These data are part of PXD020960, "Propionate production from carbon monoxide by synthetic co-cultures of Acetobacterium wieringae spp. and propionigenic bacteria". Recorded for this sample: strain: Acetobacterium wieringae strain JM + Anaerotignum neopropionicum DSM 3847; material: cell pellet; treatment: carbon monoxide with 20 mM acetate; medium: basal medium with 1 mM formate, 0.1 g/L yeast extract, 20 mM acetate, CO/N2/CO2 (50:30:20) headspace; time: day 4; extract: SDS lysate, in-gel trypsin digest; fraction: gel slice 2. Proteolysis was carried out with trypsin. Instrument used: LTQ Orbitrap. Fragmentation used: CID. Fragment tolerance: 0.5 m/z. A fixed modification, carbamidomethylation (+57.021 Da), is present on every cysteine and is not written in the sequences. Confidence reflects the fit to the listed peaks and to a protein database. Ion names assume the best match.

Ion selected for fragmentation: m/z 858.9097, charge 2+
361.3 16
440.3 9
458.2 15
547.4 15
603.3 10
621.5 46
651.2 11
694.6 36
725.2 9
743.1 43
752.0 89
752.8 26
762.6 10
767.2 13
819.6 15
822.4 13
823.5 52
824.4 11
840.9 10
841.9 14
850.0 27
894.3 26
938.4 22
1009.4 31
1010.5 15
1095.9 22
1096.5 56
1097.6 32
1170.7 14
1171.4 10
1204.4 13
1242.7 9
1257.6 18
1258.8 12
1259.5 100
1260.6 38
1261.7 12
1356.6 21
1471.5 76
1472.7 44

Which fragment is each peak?
361.3 [y3 +DVK], 547.4 [y4 +W], 823.5 [y6 +YL], 938.4 [y7 +D], 1009.4 [y8 +A], 1096.5 [y9 +S], 1259.5 [y10 +Y], 694.6 [y11++ +K], 752.0 [y12++ +D], 458.2 [b4], 621.5 [b5 +Y], 894.3 [b8 +SAD], 1170.7 [b10 +YL], 1356.6 [b11 +W], 1471.5 [b12 +D], 1242.7 [y10-NH3], 743.1 [y12-H2O++], 440.3 [b4-H2O], 603.3 [b5-H2O], 850.0 [precursor-H2O++], 824.4 [y6 isotope], 1010.5 [y8 isotope], 1097.6 [y9 isotope], 1260.6 [y10 isotope]

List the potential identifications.
VDDKYSADYLWDVK - 0.99

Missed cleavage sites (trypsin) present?
Yes; the enzyme missed 1, after K4.

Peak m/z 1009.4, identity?
What appears at m/z 1009.4 is y8, namely the last 8 residues (ADYLWDVK), charge 1+.